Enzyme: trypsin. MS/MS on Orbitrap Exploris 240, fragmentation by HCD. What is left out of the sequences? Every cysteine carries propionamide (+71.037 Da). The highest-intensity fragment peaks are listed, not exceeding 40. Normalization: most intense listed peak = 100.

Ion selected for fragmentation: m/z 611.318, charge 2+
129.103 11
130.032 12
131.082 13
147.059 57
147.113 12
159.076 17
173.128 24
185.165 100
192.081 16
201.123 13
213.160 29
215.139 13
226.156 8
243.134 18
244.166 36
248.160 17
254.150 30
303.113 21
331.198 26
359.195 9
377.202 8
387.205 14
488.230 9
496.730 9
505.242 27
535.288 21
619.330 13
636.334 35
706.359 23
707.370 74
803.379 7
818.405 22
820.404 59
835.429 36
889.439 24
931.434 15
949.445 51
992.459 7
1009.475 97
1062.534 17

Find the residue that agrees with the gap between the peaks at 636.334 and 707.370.
Gap: 71.036 | Match: alanine (A) | Residue mass: 71.037

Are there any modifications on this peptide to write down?
Negative.

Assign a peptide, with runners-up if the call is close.
LVCQATGFSPK - almost certain

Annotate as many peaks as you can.
y1-H2O+ at 129.10, int. TG-CO at 131.08, y1+ at 147.11, int. TG at 159.08, a2+ at 185.17, b2+ at 213.16, y2-H2O+ at 226.16, y2+ at 244.17, int. CQ at 303.11, y3+ at 331.20, b3+ at 387.21, y9-NH3++ at 496.73, y9++ at 505.24, y5+ at 535.29, y6+ at 636.33, y7+ at 707.37, y8-NH3+ at 818.41, y8+ at 835.43, y9+ at 1009.48

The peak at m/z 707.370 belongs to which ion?
The signal at m/z 707.370 is annotated y7+: the last 7 residues (ATGFSPK), charge 1+.

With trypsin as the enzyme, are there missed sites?
No site was missed.